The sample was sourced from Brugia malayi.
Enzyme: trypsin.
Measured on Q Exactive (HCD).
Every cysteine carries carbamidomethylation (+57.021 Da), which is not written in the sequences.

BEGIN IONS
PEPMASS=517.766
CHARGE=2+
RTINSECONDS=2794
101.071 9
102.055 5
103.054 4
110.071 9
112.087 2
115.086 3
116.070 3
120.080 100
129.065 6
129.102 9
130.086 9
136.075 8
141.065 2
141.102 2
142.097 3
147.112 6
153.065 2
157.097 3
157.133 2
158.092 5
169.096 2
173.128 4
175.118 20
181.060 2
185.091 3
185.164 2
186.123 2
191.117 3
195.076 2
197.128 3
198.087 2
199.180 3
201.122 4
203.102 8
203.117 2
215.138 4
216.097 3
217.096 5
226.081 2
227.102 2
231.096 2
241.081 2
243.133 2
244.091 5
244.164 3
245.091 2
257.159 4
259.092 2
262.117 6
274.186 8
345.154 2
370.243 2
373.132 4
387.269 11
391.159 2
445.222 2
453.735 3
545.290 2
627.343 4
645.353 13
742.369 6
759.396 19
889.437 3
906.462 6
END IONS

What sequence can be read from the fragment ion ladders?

Given a precursor m/z of 517.766 and a charge of 2+, the neutral mass equals 1033.517 Da.

Start at 19.018 (water plus a proton) and follow the y series from the C-terminus:
y1 175.118: +156.100 = R
y2 274.186: +99.068 = V
y3 387.269: +113.083 = L/I
y5 645.353: +258.084 = a mass that would fit E + E
y6 759.396: +114.043 = N
y7 906.462: +147.066 = F
What is left from the last y ion to MH+: 128.06 = tentatively Q, or A + G, order unknown

Partial sequence: [gap 128.06]FN[gap 258.084]LVR. L = Leu or Ile.

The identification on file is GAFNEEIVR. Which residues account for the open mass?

- GA: calculated 128.059, observed 128.06
- EE: calculated 258.085, observed 258.084
Total: 1033.519 Da calculated, 1033.517 Da from the precursor.

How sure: 99%
Peak annotations: a2 (101.07); imm(E) (102.06); imm(R-17) (112.09); imm(F) (120.08); b2 (129.07); y1-17 (158.09); y1 (175.12); int EI-28 (215.14); int NE-28 (216.10); int NE-18 (226.08); int EE-28 (231.10); int EE-18 (241.08); int EI (243.13); int NE (244.09); y2-17 (257.16); int EE (259.09); int FN (262.12); y2 (274.19); y3-17 (370.24); int NEE (373.13); y3 (387.27); int FNE (391.16); y7-17^2+ (445.22); y7^2+ (453.74); y5-18 (627.34); y5 (645.35); y6-17 (742.37); y6 (759.40); y7-17 (889.44); y7 (906.46)